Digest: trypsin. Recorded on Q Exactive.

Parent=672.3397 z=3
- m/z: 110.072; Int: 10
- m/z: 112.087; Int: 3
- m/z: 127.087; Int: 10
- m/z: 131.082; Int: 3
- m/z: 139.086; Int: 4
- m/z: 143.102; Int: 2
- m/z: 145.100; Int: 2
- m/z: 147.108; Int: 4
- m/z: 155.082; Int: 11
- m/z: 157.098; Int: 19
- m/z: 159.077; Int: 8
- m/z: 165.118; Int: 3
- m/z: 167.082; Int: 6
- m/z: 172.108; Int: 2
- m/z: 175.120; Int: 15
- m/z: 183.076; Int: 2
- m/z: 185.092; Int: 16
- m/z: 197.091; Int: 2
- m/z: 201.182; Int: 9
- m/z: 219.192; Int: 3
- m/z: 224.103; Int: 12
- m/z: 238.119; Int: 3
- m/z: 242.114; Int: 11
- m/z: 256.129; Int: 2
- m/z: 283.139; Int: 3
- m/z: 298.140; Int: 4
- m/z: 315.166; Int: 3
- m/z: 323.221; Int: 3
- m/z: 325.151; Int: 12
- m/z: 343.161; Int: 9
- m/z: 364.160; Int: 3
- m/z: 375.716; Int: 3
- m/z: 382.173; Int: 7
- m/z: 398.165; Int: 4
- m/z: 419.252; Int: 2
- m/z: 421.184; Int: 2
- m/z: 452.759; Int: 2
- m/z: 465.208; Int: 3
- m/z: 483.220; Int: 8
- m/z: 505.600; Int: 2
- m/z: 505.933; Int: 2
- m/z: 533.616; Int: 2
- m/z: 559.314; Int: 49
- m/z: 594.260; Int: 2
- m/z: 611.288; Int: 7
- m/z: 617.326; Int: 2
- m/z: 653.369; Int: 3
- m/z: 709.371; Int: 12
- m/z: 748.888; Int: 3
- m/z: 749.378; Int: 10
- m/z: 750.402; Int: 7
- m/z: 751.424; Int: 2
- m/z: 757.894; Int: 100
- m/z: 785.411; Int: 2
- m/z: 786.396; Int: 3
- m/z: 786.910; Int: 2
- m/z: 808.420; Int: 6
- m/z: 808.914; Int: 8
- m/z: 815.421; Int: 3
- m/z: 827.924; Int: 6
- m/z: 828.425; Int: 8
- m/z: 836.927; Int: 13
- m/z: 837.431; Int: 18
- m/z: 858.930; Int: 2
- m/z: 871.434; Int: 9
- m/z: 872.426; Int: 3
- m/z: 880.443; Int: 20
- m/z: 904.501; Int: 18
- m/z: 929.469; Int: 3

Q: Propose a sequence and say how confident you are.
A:
  TGPSGTPGQDGRPGPPGPVGAR 99%

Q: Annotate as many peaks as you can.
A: 112.087 (imm. R-NH3), 127.087 (internal GP-CO), 131.082 (a2+), 155.082 (internal GP), 157.098 (internal VG), 159.077 (b2+), 167.082 (internal PS-H2O), 175.120 (y1+), 185.092 (internal PS), 224.103 (internal GPS-H2O), 238.119 (b3-H2O+), 242.114 (internal GPS), 256.129 (b3+), 283.139 (internal PGQ), 315.166 (a4+), 325.151 (b4-H2O+), 343.161 (b4+), 375.716 (y8++), 382.173 (b5-H2O+), 398.165 (internal PGQD), 452.759 (y10++), 483.220 (b6-H2O+), 559.314 (y12++), 611.288 (internal PGQDGR), 653.369 (y7+), 709.371 (y15++), 748.888 (y16-H2O++), 749.378 (y16-NH3++), 757.894 (y16++), 808.420 (y17++), 827.924 (y18-H2O++), 828.425 (y18-NH3++), 836.927 (y18++), 837.431 (y18++ 13C), 871.434 (y19-H2O++), 880.443 (y19++), 904.501 (y10+)

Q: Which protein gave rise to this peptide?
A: Collagen type I alpha 1 (COLlA1, E2GK07), residues 538 to 559.

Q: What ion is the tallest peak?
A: m/z 757.894 is y16++: the last 16 residues (PGQDGRPGPPGPVGAR), charge 2+.

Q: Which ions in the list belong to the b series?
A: b2, b3 and b4.

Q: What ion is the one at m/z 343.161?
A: The signal at m/z 343.161 corresponds to b4+, namely the first 4 residues (TGPS), charge 1+.